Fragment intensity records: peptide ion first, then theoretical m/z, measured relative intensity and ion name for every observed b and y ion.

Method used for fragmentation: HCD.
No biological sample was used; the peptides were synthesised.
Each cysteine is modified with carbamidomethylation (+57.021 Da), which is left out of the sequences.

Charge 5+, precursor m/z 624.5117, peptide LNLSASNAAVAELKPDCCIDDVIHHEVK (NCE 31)
147.113 32 y1
228.134 58 b2
246.181 29 y2
325.174 10 y5++
341.218 12 b3
375.224 10 y3
381.716 7 y6++
428.250 7 b4
431.251 10 y7++
488.764 13 y8++
499.287 8 b5
512.283 24 y4
546.278 17 y9++
579.596 7 y14+++
586.320 8 b6
602.820 10 y10++
622.294 15 y15+++
649.342 33 y5
659.989 19 y16+++
700.362 39 b7
703.003 16 y17+++
726.682 100 y18+++
759.705 56 y19+++
762.426 19 y6
762.850 8 y12++
771.400 39 b8
783.384 23 y20+++
842.437 20 b9
868.890 100 y14++
932.938 17 y15++
976.521 13 y8
989.480 11 y16++
1089.520 14 y18++
1091.548 20 y9

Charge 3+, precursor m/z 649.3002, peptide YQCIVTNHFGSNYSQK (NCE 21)
147.113 1 y1
292.129 29 b2
452.160 7 b3
508.735 2 b8++
565.244 4 b4
582.269 2 b9++
591.270 2 y10++
641.794 12 y11++
664.312 1 b5
691.328 34 y12++
726.342 1 y6
747.870 18 y13++
783.363 3 y7
827.886 100 y14++
891.915 3 y15++
930.432 2 y8

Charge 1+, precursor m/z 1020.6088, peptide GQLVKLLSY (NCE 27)
186.087 15 b2
269.113 1 y2
299.171 63 b3
382.197 1 y3
398.240 49 b4
526.335 8 b5
623.376 37 y5
639.419 100 b6
722.445 9 y6
752.503 90 b7
835.529 5 y7
839.535 33 b8

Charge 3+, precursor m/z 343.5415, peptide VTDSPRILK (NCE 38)
147.113 100 y1
201.123 10 b2
260.197 27 y2
313.721 19 y5++
357.237 15 y6++
373.281 14 y3
414.751 2 y7++
465.274 1 y8++
529.382 19 y4
626.435 98 y5
656.336 1 b6
713.467 96 y6
828.494 33 y7

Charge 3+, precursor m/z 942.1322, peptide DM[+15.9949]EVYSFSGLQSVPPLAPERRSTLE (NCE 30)
148.060 6 y1
263.070 34 b2
392.112 52 b3
491.181 25 b4
494.265 4 y8++
529.783 3 y9++
605.325 4 y5
683.378 66 y12++
732.912 10 y13++
761.426 4 y6
776.428 11 y14++
840.457 13 y15++
896.999 6 y16++
925.510 19 y17++
969.026 44 y18++
1042.560 28 y19++
1086.076 56 y20++
1167.608 100 y21++
1217.142 19 y22++
1281.664 17 y23++

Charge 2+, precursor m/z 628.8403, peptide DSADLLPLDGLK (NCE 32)
147.113 3 y1
203.066 17 b2
260.197 1 y2
274.103 11 b3
317.218 14 y3
321.695 1 y6++
389.130 28 b4
432.245 8 y4
502.214 12 b5
545.329 3 y5
615.298 2 b6
642.382 100 y6
755.466 40 y7
868.550 15 y8
983.577 20 y9
1054.614 8 y10

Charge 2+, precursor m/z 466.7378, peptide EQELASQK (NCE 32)
147.113 38 y1
258.108 8 b2
275.171 10 y2
362.203 77 y3
433.241 100 y4
546.325 52 y5
675.367 80 y6

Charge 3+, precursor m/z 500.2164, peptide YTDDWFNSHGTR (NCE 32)
175.119 21 y1
235.627 10 y4++
265.118 22 b2
276.167 9 y2
279.143 6 y5++
333.188 53 y3
336.165 10 y6++
380.145 2 b3
409.699 33 y7++
470.247 35 y4
495.172 2 b4
502.738 45 y8++
557.279 51 y5
560.252 30 y9++
617.765 45 y10++
668.289 33 y11++
671.322 100 y6
818.390 88 y7
1004.470 12 y8
1119.497 10 y9

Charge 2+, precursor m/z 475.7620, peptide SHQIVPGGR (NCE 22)
175.119 1 y1
225.098 97 b2
353.157 36 b3
360.195 13 b7++
363.716 2 y7++
386.215 35 y4
432.246 18 y8++
466.241 25 b4
485.283 28 y5
565.309 22 b5
598.367 49 y6
719.383 11 b7
726.426 100 y7

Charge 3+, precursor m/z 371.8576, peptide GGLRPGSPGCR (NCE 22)
115.050 4 b2
175.119 2 y1
192.621 2 b4++
228.134 1 b3
241.148 2 b5++
245.116 100 y4++
269.658 2 b6++
288.632 4 y5++
313.174 33 b7++
335.150 4 y2
361.701 4 b8++
365.669 3 y7++
384.235 7 b4
390.212 1 b9++
392.171 38 y3
443.719 15 y8++
481.288 1 b5
489.224 67 y4
500.261 33 y9++
528.772 4 y10++
538.310 13 b6
576.256 1 y5
625.342 48 b7
633.277 2 y6
730.330 3 y7